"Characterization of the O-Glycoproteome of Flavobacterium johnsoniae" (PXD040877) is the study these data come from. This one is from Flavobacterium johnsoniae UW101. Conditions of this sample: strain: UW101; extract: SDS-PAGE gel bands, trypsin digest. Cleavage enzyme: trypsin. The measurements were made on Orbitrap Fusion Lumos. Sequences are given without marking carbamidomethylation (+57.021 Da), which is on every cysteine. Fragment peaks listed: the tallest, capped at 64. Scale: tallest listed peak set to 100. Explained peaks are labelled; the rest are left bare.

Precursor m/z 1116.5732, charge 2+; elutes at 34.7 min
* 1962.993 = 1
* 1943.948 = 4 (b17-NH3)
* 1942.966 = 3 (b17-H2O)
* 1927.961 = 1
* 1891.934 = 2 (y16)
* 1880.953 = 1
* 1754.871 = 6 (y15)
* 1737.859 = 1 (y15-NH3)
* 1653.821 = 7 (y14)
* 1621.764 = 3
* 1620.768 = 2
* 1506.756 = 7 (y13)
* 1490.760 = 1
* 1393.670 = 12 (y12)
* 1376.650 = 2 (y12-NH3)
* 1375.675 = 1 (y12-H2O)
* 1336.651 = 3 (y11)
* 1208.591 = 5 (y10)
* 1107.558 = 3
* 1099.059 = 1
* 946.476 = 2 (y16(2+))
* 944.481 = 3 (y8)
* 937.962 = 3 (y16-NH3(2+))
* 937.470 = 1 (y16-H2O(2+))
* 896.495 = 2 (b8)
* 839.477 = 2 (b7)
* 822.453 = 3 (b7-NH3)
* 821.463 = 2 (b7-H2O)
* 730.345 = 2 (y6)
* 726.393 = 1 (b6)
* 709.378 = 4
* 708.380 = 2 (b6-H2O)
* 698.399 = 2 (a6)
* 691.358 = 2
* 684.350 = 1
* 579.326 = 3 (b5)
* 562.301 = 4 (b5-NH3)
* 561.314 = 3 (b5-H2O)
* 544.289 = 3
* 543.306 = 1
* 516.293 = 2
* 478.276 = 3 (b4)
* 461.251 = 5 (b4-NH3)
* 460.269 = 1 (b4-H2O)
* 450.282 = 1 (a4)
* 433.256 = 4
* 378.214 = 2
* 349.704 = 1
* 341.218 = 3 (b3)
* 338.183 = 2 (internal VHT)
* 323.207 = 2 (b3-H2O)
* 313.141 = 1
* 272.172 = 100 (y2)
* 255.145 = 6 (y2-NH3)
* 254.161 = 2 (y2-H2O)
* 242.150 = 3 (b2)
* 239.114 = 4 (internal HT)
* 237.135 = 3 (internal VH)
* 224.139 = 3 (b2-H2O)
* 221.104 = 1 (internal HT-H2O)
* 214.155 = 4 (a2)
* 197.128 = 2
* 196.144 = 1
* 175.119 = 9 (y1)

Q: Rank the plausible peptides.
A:
1. QIVHTFLGQTYTLTQNDPR, probability 99%

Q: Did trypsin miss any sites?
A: No missed cleavages.

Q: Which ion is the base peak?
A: At m/z 272.172: y2, corresponding to the last 2 residues (PR), charge 1+.